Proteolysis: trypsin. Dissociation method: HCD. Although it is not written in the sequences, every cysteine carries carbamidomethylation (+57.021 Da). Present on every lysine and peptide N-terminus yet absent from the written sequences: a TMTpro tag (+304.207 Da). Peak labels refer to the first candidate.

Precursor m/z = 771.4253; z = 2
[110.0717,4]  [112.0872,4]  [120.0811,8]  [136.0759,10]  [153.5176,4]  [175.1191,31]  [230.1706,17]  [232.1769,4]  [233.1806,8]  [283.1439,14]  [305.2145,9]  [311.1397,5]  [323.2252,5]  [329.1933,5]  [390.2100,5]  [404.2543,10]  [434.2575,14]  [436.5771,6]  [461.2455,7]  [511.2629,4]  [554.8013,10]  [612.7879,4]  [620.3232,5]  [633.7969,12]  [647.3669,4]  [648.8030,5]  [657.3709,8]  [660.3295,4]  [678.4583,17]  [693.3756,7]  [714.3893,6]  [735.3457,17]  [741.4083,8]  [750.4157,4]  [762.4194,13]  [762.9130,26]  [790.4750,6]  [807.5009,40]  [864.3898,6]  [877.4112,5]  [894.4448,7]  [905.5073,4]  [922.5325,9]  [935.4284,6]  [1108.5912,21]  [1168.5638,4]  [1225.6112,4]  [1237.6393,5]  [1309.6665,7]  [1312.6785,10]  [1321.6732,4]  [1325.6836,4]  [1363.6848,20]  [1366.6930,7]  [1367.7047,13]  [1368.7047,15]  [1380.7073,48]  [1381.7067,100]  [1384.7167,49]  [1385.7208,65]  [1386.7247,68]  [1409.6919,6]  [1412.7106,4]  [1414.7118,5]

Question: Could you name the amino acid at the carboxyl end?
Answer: Arginine [R].

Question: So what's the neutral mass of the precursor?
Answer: 1540.836 Da, i.e. (m/z − 1.00728) × 2.

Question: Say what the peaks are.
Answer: 807.5009 y4, 175.1191 y1, 762.9130 p-NH3++, 1108.5912 y7, 735.3457 b4, 678.4583 y3, 434.2575 b1, 762.4194 p-H2O++, 554.8013 y7++, 404.2543 y4++, 305.2145 intact tag, 922.5325 y5, 864.3898 b5, 790.4750 y4-NH3, 935.4284 b6, 620.3232 b3, 112.0872 R-NH3 immonium, 905.5073 y5-NH3

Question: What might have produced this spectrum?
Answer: EGEDEAKR
Confidence: firm, 99%
Runners-up: none found

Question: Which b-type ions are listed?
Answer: b1, b3, b4, b5 and b6.

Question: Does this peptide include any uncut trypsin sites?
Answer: Missed cleavage count: 1; located after K7.

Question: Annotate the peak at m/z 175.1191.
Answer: What appears at m/z 175.1191 is y1, namely the last residue (R), charge 1+.